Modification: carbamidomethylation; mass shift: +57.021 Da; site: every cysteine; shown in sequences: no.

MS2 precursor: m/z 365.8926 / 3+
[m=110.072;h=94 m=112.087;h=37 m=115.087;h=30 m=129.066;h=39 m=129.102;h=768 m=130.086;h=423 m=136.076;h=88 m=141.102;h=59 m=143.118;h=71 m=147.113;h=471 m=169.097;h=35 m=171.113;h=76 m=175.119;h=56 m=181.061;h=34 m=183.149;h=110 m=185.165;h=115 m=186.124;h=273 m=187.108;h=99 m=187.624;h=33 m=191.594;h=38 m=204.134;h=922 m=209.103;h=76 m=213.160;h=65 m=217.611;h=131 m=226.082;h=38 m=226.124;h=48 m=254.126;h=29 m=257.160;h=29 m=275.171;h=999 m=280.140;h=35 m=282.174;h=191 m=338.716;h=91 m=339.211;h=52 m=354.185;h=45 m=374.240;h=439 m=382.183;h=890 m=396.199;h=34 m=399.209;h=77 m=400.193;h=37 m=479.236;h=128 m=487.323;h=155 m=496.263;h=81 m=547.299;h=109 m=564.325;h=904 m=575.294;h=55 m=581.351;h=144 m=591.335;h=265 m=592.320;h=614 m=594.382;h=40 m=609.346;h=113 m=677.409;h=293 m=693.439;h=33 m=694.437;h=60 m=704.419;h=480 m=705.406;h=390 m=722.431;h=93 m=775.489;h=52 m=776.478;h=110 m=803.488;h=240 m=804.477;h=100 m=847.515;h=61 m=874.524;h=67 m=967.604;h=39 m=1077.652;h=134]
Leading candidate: QNRPILVAGK
How sure: 0.99
Elemental formula: C48H86N16O13
Theoretical neutral mass: 1094.6560 Da
Precursor mass error: -0.1 ppm
Matched intensity: 74%
Bond coverage: 8 of 9
Protein: Glucose-6-phosphate isomerase (SFRICE_001351, A0A2H1V8Q8)
Residues: 139-148
Taxon: Spodoptera frugiperda
Observed mass: 1094.656 Da
Residues the ladder does not order: N2-R3
Matched peaks: y1 (147.113); y2 (204.134); y3 (275.171); y4 (374.240); y4++ (187.624); y5 (487.323); y9 (967.604); b3 (399.209); b4 (496.263); b5 (609.346); b6 (722.431); y1-H2O (129.102); y1-NH3 (130.086); y2-H2O (186.124); y2-NH3 (187.108); y3-H2O (257.160); b2-NH3 (226.082); b3-NH3 (382.183); b3-NH3++ (191.594); b4-NH3 (479.236); b5-H2O (591.335); b5-NH3 (592.320); b6-H2O (704.419); b6-NH3 (705.406); b7-H2O (803.488); b7-NH3 (804.477); b8-H2O (874.524); a5 (581.351); a6 (694.437); int. AG (129.066); int. VA-CO (143.118); int. VA (171.113); int. LV-CO (185.165); int. LV (213.160); R-NH3 immonium (112.087)

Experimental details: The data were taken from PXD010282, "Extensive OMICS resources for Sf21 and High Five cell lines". The study's record names Spodoptera frugiperda and Trichoplusia ni. Sample details: strain: Sf21; material: cells; extract: tryptic peptides, high pH reversed-phase prefractionated; method: MaxQuant Andromeda peak list, HCD FTMS. The digestion used trypsin. Charge deconvolution was applied to those fragments whose charge was readable.